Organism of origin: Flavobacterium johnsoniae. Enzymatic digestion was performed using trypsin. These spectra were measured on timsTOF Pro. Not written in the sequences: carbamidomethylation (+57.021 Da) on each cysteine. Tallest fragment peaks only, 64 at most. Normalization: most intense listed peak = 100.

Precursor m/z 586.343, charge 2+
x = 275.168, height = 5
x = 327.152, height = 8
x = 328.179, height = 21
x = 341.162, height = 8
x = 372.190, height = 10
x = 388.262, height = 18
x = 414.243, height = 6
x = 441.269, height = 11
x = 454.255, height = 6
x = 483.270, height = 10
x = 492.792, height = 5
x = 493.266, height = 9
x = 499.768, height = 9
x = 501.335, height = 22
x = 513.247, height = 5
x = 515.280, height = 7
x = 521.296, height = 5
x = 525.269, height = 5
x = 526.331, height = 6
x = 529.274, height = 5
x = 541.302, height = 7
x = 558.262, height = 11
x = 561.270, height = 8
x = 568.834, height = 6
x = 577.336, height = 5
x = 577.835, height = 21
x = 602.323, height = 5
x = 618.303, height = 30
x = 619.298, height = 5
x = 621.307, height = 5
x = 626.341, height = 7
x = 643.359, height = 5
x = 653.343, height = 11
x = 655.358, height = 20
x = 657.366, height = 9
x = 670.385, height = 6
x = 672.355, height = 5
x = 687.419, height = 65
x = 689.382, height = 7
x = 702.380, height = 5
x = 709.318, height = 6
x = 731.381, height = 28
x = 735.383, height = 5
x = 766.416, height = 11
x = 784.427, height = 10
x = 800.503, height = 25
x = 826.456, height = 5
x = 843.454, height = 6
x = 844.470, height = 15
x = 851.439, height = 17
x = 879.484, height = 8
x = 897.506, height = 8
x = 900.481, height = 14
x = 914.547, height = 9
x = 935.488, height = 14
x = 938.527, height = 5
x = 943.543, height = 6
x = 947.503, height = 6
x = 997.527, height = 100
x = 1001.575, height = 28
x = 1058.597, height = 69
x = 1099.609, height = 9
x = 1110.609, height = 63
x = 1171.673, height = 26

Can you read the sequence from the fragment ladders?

The precursor at m/z 586.343, charge 2+, has a neutral mass of 1170.671 Da.

y-ion series, C-terminus onward, starting at 19.018 (water plus a proton):
y2 275.168: +256.150 = tentatively K + Q, order unknown
y3 388.262: +113.094 = L/I
y4 501.335: +113.073 = L/I
y5 687.419: +186.084 = W
y6 800.503: +113.084 = L/I
y7 914.547: +114.044 = N
y8 1001.575: +87.028 = S
y9 1058.597: +57.022 = G
Whole peptide (MH+) minus the last y ion: 113.08 = L/I

b ions, from the N-terminus, starting at a proton (1.007):
b(n) 372.190: +371.183 = residues left unassigned
b(n) 784.427: +412.237 = residues left unassigned
b(n) 897.506: +113.079 = L/I
Step from the last b ion to MH+ less water: 256.16 = tentatively K + Q, order unknown

Putting the steps together: LGSNLWLL[gap 256.150]. This is not a full sequence. L stands for leucine or isoleucine, which have the same mass.

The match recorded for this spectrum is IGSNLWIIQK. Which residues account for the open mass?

Gap 256.150 -> QK (256.154)
Calculated mass 1170.676 Da; observed 1170.671 Da.

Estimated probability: 99%
Ions assigned: 275.168 (y2+) | 388.262 (y3+) | 501.335 (y4+) | 687.419 (y5+) | 800.503 (y6+) | 914.547 (y7+) | 1001.575 (y8+) | 1058.597 (y9+) | 372.190 (b4+) | 784.427 (b7+) | 897.506 (b8+) | 670.385 (y5-NH3+) | 521.296 (y9-NH3++) | 653.343 (b6-H2O+) | 766.416 (b7-H2O+) | 577.336 (prec-H2O++) | 577.835 (prec-NH3++) | 1171.673 (prec+)